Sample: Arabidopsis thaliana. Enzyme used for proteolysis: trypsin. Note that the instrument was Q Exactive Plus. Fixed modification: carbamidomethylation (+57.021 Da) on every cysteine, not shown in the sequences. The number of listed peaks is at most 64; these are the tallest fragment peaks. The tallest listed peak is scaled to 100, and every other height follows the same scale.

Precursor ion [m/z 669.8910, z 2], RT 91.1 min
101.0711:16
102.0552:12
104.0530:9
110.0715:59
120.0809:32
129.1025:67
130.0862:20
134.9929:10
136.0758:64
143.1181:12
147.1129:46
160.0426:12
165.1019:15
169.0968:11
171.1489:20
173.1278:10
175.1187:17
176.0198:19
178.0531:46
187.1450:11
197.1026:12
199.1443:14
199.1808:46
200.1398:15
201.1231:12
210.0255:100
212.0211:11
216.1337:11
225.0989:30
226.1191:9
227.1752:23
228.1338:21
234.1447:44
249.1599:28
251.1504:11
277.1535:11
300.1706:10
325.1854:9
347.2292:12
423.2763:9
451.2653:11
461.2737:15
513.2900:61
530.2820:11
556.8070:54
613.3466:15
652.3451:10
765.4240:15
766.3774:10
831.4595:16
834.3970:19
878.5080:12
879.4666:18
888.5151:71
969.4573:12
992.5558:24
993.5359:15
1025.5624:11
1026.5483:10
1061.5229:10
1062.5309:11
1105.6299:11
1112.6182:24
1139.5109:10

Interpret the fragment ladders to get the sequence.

The 2+ precursor at m/z 669.8910 corresponds to a neutral mass of 1337.767 Da.

y series | from C-terminus | start H2O + H+ (19.018):
y1 147.1129: +128.0951 = K
y2 234.1447: +87.0318 = S
y3 347.2292: +113.0845 = L/I
y4 461.2737: +114.0445 = N
y(n) 888.5151: +427.2414 = a gap that this step does not resolve
Step from the final y ion to the whole peptide (MH+): 450.26 = a gap that this step does not resolve

From a start of one proton (1.007), the b ions read from the N-terminal end:
b2 227.1752: +226.1679 = possibly L/I + L/I
b4 451.2653: +224.0901 = perhaps H + S (order unknown)
b(n) 652.3451: +201.0798 = perhaps N + S (order unknown)
b(n) 765.4240: +113.0789 = L/I
b(n) 878.5080: +113.0840 = L/I
b(n) 992.5558: +114.0478 = N
b(n) 1105.6299: +113.0741 = L/I
Beyond the last b ion, up to the whole peptide (MH+, less water): 215.13 = perhaps K + S (order unknown)

The steps fix [226.1679 Da][224.0901 Da][201.0798 Da]LLNLSK, where a mass stands for residues that they leave open. I and L are not distinguished.

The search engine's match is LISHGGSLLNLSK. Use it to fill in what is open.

- LI: calculated 226.168, observed 226.1679
- SH: calculated 224.091, observed 224.0901
- GGS: calculated 201.075, observed 201.0798
Peptide mass: 1337.767 Da (calculated).

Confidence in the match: 99%
Identified fragments: 110.07: immonium H, 129.10: y1-H2O, 130.09: y1-NH3, 147.11: y1, 173.13: IS-CO internal, 197.10: SH-CO internal, 199.18: a2, 200.14: LN-CO internal, 201.12: IS internal, 216.13: y2-H2O, 225.10: SH internal, 227.18: b2, 228.13: LN internal, 234.14: y2, 347.23: y3, 451.27: b4, 461.27: y4, 513.29: y10++, 556.81: y11++, 613.35: y12++, 652.35: b7, 765.42: b8, 878.51: b9, 888.52: y9, 992.56: b10, 1105.63: b11